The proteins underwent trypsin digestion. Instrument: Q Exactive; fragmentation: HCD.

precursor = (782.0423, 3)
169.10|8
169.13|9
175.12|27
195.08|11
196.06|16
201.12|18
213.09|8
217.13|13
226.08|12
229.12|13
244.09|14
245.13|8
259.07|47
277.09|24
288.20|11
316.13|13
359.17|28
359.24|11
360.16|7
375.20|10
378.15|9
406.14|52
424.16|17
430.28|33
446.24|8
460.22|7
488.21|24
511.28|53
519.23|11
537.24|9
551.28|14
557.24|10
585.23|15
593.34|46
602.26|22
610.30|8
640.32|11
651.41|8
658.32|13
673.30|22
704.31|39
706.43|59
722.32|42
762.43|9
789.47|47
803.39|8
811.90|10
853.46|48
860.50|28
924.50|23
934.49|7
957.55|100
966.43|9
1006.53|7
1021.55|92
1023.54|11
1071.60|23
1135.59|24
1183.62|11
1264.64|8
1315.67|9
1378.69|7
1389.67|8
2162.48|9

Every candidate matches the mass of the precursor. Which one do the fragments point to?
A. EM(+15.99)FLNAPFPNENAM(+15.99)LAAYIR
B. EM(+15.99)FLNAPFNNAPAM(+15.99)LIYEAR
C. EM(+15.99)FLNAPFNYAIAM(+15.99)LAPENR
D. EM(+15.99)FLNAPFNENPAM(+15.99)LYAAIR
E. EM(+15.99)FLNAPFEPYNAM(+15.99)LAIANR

Option: D; peptide: EM(+15.99)FLNAPFNENPAM(+15.99)LYAAIR. Matches among the b and y ions: 13 for A, 10 for B, 9 for C, 19 for D and 8 for E.

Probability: 0.99
Peaks accounted for: 175.12 y1 | 288.20 y2 | 359.24 y3 | 430.28 y4 | 593.34 y5 | 706.43 y6 | 853.46 y7 | 924.50 y8 | 1021.55 y9 | 511.28 y9++ | 1135.59 y10 | 1264.64 y11 | 1378.69 y12 | 811.90 y14++ | 277.09 b2 | 424.16 b3 | 537.24 b4 | 722.32 b6 | 966.43 b8 | 789.47 y7-CH4SO | 860.50 y8-CH4SO | 957.55 y9-CH4SO | 1071.60 y10-CH4SO | 803.39 y14-NH3++ | 213.09 b2-CH4SO | 259.07 b2-H2O | 360.16 b3-CH4SO | 406.14 b3-H2O | 519.23 b4-H2O | 658.32 b6-CH4SO | 704.31 b6-H2O | 169.10 int. AP | 217.13 int. PF-CO | 226.08 int. NE-H2O | 244.09 int. NE | 245.13 int. PF | 316.13 int. PAM(+15.99) | 359.17 int. PFN | 375.20 int. FLN | 446.24 int. FLNA | 488.21 int. PFNE | 602.26 int. PFNEN